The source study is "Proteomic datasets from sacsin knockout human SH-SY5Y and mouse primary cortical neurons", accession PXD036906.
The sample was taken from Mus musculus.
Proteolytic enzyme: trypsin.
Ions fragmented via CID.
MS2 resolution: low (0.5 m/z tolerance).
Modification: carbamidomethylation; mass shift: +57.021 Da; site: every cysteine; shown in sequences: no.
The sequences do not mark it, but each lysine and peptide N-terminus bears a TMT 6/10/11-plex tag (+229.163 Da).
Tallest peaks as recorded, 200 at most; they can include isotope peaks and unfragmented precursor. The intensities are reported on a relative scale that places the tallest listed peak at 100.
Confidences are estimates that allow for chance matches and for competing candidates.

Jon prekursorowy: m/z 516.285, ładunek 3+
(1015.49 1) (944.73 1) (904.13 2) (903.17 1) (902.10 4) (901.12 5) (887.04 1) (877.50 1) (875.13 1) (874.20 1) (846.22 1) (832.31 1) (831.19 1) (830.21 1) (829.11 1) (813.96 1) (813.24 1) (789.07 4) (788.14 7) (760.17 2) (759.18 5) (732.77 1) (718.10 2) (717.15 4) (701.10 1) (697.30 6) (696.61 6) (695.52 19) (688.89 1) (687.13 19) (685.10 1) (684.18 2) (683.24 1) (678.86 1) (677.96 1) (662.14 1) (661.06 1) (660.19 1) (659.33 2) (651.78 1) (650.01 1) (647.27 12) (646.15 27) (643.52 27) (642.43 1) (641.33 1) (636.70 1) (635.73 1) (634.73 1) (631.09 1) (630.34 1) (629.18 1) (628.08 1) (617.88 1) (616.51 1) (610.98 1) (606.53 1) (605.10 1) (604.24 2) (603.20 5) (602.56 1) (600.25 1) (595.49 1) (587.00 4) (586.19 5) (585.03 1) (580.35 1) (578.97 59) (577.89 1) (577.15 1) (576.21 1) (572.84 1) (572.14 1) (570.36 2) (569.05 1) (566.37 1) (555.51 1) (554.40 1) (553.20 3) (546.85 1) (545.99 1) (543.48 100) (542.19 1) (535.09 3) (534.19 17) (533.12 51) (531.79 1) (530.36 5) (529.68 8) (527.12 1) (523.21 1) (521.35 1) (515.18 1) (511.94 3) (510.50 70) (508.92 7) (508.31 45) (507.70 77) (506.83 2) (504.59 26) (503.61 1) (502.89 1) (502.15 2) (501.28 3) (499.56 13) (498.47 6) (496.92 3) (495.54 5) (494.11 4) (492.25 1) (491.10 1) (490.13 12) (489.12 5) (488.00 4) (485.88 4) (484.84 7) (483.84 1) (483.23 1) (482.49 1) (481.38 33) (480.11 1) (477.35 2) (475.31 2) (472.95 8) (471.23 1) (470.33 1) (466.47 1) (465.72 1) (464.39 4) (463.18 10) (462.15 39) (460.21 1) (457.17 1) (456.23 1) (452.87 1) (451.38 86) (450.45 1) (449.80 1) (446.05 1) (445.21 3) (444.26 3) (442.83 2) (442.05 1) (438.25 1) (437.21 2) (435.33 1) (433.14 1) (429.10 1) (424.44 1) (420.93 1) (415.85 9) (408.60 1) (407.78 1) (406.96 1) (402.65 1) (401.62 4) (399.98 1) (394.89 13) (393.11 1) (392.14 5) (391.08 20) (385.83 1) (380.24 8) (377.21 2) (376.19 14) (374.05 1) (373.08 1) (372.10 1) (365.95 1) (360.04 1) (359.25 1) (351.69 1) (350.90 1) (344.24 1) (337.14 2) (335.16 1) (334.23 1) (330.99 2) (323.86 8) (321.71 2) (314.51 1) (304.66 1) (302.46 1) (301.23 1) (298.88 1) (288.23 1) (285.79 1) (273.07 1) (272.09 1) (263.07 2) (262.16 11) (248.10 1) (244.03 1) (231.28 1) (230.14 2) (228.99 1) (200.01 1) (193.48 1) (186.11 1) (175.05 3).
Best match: SQASGQLLAAESR (prob. 0.99)
Modified residues: only the fixed ones
Calculated monoisotopic mass: 1545.8314 Da
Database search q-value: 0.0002
Protein: Hamartin (Tsc1, Q9EP53)
Taxon: Mus musculus
Labelled peaks: 175.05 = y1; 262.16 = y2; 391.08 = y3; 462.15 = y4; 533.12 = y5; 646.15 = y6; 380.24 = y7++; 603.20 = b4; 394.89 = b6++; 451.38 = b7++; 507.70 = b8++; 543.48 = b9++; 578.97 = b10++; 643.52 = b11++; 687.13 = b12++; 586.19 = b4-NH3; 510.50 = parent-H2O+++; 392.14 = y3 M+1; 463.18 = y4 M+1; 534.19 = y5 M+1; 604.24 = b4 M+1; 647.27 = y6 M+1